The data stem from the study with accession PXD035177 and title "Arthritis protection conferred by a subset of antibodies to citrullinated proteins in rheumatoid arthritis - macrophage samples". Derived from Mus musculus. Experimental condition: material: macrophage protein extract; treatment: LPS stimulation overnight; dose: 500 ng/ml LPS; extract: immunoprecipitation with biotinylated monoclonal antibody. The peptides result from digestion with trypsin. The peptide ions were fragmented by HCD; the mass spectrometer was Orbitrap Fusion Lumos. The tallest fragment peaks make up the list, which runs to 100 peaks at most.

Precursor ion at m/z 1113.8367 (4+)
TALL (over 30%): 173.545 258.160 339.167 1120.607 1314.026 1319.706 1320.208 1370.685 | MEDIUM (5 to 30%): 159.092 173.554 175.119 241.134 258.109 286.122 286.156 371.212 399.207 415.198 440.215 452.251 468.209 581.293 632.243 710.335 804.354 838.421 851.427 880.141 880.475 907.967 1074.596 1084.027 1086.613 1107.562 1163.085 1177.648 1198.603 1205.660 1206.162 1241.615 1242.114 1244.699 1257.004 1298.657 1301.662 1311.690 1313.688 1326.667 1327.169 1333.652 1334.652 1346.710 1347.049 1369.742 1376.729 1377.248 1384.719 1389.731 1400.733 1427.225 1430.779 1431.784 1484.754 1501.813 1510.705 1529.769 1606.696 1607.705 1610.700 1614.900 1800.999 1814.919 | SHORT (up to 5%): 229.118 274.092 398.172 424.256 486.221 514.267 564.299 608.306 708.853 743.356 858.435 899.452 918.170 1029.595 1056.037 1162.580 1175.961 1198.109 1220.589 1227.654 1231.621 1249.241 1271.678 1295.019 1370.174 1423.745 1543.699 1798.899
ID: WVEVGNSGVFRPEMLLPMGLPENVSVIAWGLSLERPTMIK
Confidence: 90%
Modified residues: none
Source protein: Phenylalanine--tRNA ligase alpha subunit (Farsa, Q8C0C7)
Protein's organism: Mus musculus
Observed mass: 4451.318 Da
Residues whose order the peaks leave open: W1-V2, G5-S7, G8-R11, P12-L15, P17-M18, G19-L20, P21-V24, G30-L31, S32-K40
Fragment annotation:
W immonium	159.092
a2	258.160
internal-PMG	286.122
b2	286.156
internal-LPMG	399.207
b3	415.198
internal-PENV	440.215
b4	514.267
b15 2+	851.427
y24 3+	880.141
y24 3+ 13C	880.475
b16-NH3 2+	899.452
b16 2+	907.967
y9	1074.596
y20 2+	1120.607
y22 2+	1205.660
y22 2+ 13C	1206.162
y33 3+	1227.654
b11	1231.621
y11	1244.699
y36 3+	1313.688
y36 3+ 13C	1314.026
y24 2+	1319.706
y24 2+ 13C	1320.208
b24 2+	1326.667
y37 3+	1346.710
y37 3+ 13C	1347.049
b25 2+	1370.174
y38 3+	1389.731
y12	1430.779
y12 13C	1431.784
y13	1501.813
y14	1614.900
y16	1800.999
b16	1814.919